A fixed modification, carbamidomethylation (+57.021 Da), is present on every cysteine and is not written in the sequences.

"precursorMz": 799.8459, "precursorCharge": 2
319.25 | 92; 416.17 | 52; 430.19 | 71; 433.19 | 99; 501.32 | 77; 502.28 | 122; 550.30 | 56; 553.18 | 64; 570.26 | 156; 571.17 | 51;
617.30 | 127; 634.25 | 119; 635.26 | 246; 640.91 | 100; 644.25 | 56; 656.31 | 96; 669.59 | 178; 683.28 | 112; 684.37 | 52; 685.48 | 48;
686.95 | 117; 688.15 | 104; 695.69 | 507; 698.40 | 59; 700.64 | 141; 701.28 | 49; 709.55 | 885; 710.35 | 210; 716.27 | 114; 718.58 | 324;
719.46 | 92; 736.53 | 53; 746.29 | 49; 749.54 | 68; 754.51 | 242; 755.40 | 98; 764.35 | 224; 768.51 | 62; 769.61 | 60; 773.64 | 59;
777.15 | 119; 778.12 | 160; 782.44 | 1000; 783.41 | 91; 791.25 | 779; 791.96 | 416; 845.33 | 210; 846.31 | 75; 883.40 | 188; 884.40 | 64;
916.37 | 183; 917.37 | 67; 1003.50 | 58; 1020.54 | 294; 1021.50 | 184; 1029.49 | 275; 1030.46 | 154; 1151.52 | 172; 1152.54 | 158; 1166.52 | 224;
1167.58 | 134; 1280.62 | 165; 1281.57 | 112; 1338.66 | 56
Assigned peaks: 319.25: y2, 433.19: y3, 570.26: y4, 683.28: y5, 754.51: y6, 883.40: y7, 1020.54: y8, 1151.52: y9, 669.59: y11²⁺, 749.54: y12²⁺, 716.27: b6, 845.33: b7, 916.37: b8, 1029.49: b9, 1166.52: b10, 1280.62: b11, 640.91: b11²⁺, 709.55: b12²⁺, 416.17: y3-NH3, 553.18: y4-NH3, 1003.50: y8-NH3, 430.19: b4-H2O, 698.40: b6-H2O, 791.25: parent-H2O²⁺, 571.17: y4 13C, 684.37: y5 13C, 755.40: y6 13C, 846.31: b7 13C, 884.40: y7 13C, 917.37: b8 13C, 1021.50: y8 13C, 1030.46: b9 13C, 1152.54: y9 13C, 1167.58: b10 13C, 1281.57: b11 13C
Peptide matches:
* TCSVMHEALHNHY: 99%
Molecular formula: C67H99N21O21S2
Precursor error: +0.4 ppm
Explained intensity: 55%
Precursor neutral mass: 1597.677 Da
Order not shown by the fragments: S3-V4

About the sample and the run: This sample is of Homo sapiens origin. Recorded for this sample: method: Orbitrap Fusion Lumos, chymotrypsin digest, CID. The protease used was chymotrypsin. Peptides were fragmented with CID. MS2 resolution: low (0.5 m/z tolerance).